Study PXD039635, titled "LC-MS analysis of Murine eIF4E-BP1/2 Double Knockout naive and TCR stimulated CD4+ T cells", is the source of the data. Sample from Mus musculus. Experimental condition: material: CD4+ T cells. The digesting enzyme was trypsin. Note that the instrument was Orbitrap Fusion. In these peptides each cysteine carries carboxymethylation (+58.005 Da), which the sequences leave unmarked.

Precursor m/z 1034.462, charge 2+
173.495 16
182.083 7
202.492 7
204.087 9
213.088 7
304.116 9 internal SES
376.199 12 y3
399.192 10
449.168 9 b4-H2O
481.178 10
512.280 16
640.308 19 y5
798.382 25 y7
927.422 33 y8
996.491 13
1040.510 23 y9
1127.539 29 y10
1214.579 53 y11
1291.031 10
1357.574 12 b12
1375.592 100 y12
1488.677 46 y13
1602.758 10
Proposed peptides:
  YSESLLCSSLESATYSNR	high
Modified residues: only the fixed ones
Elemental formula: C86H134N22O35S
Theoretical neutral mass: 2066.9103 Da
Intensity explained: 76%
Protein's organism: Mus musculus
Stretches of unproven order: Y1-L5, T14-Y15, S16-R18